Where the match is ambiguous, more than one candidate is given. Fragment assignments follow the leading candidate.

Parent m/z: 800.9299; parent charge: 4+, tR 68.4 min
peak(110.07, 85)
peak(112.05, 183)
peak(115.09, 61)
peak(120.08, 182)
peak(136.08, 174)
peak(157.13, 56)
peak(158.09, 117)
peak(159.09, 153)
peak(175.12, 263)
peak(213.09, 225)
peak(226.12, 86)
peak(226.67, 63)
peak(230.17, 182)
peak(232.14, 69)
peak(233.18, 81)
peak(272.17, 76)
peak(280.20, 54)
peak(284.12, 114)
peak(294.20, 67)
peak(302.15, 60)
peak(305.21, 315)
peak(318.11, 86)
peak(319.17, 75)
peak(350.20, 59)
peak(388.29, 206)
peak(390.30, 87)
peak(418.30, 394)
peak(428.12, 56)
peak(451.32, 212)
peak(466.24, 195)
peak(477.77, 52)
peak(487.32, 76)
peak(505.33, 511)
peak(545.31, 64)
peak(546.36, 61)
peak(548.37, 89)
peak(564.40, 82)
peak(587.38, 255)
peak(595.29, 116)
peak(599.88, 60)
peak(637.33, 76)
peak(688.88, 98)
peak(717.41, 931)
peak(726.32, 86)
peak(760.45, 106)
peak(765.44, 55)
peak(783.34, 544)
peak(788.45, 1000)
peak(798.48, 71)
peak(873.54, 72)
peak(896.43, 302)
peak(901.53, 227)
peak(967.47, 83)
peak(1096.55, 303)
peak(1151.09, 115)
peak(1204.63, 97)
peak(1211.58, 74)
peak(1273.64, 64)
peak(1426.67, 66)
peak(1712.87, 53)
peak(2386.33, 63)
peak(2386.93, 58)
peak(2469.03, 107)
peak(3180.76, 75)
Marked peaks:
  120.08 Imm-F
  158.09 y1-17
  159.09 Imm-W
  175.12 y1
  213.09 int PD
  232.14 y2
  284.12 int PDA
  302.15 y3-17
  305.21 cleaved tag
  318.11 int GME
  319.17 y3
  390.30 a1
  418.30 b1
  466.24 y4
  487.32 b2-18
  505.33 b2
  587.38 int PGK(+304.21)
  595.29 y5
  717.41 b4
  726.32 y6
  760.45 a5
  783.34 y7
  788.45 b5
  873.54 a6
  896.43 y8
  901.53 b6
  1096.55 y10
  1211.58 y11
  1426.67 y13
Best match: (+304.21)-LSPDAIPGK(+304.21)WTSQDSLLGMEFSGR - high, 99%
Modifications: a TMTpro tag on the N-terminus and a TMTpro tag on K9 | Chemical formula: C130[13C]14H228N32[15N]4O43S | Theoretical neutral mass: 3199.6833 Da | Share of listed intensity explained: 69% | Cleavages seen: 16 of 23 | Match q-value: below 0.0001 | Taxon: Homo sapiens | Measured neutral mass: 3199.690 Da | Stretches of unproven order: P3-D4, P7-T11, S12-Q13, S15-L16

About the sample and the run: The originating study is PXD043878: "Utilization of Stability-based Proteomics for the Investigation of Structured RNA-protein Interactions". Sampled organism(s): Homo sapiens. The sample: strain: LNCaP; material: nuclear lysate. Digest: trypsin. Instrument used: Orbitrap Exploris 480. Fragmentation used: HCD.